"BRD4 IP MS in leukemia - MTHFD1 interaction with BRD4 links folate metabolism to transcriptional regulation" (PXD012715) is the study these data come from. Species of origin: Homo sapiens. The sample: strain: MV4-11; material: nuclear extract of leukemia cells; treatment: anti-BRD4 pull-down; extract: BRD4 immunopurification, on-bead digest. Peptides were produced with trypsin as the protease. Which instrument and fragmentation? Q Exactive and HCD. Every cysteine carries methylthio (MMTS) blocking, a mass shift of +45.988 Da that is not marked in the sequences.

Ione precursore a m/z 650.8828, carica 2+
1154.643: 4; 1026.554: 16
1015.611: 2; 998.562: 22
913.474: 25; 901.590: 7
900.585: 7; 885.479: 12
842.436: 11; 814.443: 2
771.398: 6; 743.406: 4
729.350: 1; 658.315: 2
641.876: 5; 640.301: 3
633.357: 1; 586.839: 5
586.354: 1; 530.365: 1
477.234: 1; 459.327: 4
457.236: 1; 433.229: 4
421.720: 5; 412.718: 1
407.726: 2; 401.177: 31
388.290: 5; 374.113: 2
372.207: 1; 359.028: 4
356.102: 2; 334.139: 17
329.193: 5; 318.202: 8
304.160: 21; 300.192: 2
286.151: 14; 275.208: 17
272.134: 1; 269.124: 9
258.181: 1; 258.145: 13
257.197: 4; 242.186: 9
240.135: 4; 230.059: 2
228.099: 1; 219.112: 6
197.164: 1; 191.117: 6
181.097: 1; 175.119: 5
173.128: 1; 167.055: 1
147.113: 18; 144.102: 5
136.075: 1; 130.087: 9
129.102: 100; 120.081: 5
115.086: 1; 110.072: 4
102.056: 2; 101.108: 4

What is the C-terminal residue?
Lysine (K).

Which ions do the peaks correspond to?
147.113 (y1 +K), 275.208 (y2 +K), 388.290 (y3 +L), 459.327 (y4 +A), 530.365 (y5 +A), 900.585 (y9), 1015.611 (y10 +N[Deamidated]), 586.354 (y11++ +R), 286.151 (b2 +ER), 401.177 (b3 +N[Deamidated]), 658.315 (b6 +GLS), 771.398 (b7 +L), 842.436 (b8 +A), 421.720 (b8++), 913.474 (b9 +A), 457.236 (b9++), 1026.554 (b10 +L), 1154.643 (b11 +K), 129.102 (y1-H2O), 130.087 (y1-NH3), 257.197 (y2-H2O), 258.181 (y2-NH3), 269.124 (b2-NH3), 640.301 (b6-H2O), 412.718 (b8-H2O++), 102.056 (a1), 743.406 (a7), 814.443 (a8), 885.479 (a9), 998.562 (a10), 641.876 (p-H2O++), 240.135 (GLS-H2O internal), 258.145 (GLS internal), 101.108 (imm K), 901.590 (y9 13C)

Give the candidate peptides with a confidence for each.
1. ERN[Deamidated]GLSLAALKK (almost certain)

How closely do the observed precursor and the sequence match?
theoretical_mz=650.8828; error=0.0 ppm.

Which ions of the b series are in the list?
b2, b3, b6, b7, b8, b9, b10 and b11.